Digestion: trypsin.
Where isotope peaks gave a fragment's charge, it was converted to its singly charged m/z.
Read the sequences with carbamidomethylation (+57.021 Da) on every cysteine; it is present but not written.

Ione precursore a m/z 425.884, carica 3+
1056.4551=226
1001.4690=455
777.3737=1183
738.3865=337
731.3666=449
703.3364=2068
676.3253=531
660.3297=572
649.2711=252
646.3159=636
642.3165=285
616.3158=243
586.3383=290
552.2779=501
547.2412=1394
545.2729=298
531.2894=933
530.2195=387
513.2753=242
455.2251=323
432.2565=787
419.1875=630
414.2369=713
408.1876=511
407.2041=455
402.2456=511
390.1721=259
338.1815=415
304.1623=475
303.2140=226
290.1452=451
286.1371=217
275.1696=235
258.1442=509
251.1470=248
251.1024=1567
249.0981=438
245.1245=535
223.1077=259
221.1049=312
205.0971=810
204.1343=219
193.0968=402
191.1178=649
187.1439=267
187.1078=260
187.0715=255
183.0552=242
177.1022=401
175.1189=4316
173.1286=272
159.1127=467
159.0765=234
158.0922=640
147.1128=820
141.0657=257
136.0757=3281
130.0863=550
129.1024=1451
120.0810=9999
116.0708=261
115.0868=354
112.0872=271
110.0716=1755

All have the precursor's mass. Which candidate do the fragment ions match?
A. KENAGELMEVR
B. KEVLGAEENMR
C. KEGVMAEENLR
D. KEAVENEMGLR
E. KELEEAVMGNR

(C)
Matching b and y ions: 2 for A, 2 for B, 9 for C, 2 for D and 2 for E.

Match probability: 99%
Annotation: [(112.0872, "R-NH3 immonium"), (158.0922, "y1-NH3"), (175.1189, "y1"), (258.1442, "b2"), (286.1371, "EGV internal"), (402.2456, "y3"), (414.2369, "b4"), (513.2753, "y4-H2O"), (531.2894, "y4"), (545.2729, "b5"), (616.3158, "b6"), (642.3165, "y5-H2O"), (660.3297, "y5"), (731.3666, "y6"), (1001.4690, "y9-NH3")]